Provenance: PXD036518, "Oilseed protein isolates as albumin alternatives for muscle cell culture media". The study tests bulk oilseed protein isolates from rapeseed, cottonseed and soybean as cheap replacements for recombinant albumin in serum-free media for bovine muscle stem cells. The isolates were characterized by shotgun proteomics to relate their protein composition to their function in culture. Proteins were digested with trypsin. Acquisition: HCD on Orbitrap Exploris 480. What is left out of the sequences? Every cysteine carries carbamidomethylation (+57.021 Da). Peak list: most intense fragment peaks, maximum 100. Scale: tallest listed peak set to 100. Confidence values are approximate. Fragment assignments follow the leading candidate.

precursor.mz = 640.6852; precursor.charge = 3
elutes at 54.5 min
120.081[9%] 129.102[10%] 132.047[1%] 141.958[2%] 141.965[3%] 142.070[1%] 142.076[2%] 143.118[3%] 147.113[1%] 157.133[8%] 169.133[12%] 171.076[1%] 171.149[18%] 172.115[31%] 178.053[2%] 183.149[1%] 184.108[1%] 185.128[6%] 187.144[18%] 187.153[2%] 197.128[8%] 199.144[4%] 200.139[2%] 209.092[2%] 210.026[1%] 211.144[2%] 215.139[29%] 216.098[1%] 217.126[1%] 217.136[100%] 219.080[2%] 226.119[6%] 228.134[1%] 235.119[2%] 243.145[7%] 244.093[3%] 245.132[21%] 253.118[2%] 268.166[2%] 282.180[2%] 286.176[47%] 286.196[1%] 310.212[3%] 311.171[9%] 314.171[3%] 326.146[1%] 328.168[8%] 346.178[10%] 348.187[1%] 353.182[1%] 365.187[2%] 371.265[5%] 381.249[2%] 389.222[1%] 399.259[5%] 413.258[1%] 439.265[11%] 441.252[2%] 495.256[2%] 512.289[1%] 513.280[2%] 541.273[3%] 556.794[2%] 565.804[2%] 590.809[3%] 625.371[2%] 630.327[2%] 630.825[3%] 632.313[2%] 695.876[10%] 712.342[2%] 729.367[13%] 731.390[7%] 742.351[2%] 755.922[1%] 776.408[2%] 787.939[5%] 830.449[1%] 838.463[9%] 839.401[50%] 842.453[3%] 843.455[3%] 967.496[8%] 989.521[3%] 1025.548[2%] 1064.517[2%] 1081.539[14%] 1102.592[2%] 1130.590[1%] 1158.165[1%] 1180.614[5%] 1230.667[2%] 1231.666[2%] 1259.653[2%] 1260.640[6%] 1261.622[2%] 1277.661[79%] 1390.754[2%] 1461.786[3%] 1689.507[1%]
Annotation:
y2+ +SF 253.118
y6+ 742.351
y7+ +P 839.401
y8+ +K 967.496
y9+ +N 1081.539
y9++ 541.273
y10+ +V 1180.614
y10++ 590.809
y11+ +P 1277.661
y12+ +I 1390.754
y12++ 695.876
y13+ +A 1461.786
y13++ 731.390
y14++ +L 787.939
y15++ +T 838.463
b2+ +MI 245.132
b3+ +T 346.178
y9-NH3+ 1064.517
y11-H2O+ 1259.653
y11-NH3+ 1260.640
y11-H2O++ 630.327
y11-NH3++ 630.825
b3-H2O+ 328.168
b4-H2O+ 441.252
b5-H2O+ 512.289
b6-H2O+ 625.371
a2+ 217.136
int LA-CO 157.133
int PV-CO 169.133
int IP-CO 183.149
int LA 185.128
int IT-CO 187.144
int PV 197.128
int IP 211.144
int IT 215.139
int NK 243.145
int TLA-H2O 268.166
int AIP 282.180
int TLA 286.176
int IPV 310.212
int PVN 311.171
int AIPV 381.249
int ITLA 399.259
int PVNK 439.265
Imm-F 120.081
Likeliest peptide: MITLAIPVNKPGRFESF
Posterior probability: 99%
Other possibilities: none close
Calculated monoisotopic mass: 1919.0339 Da | Precursor mass error: -0.1 ppm | Matched intensity: 76% | Bond coverage: 11 of 16 | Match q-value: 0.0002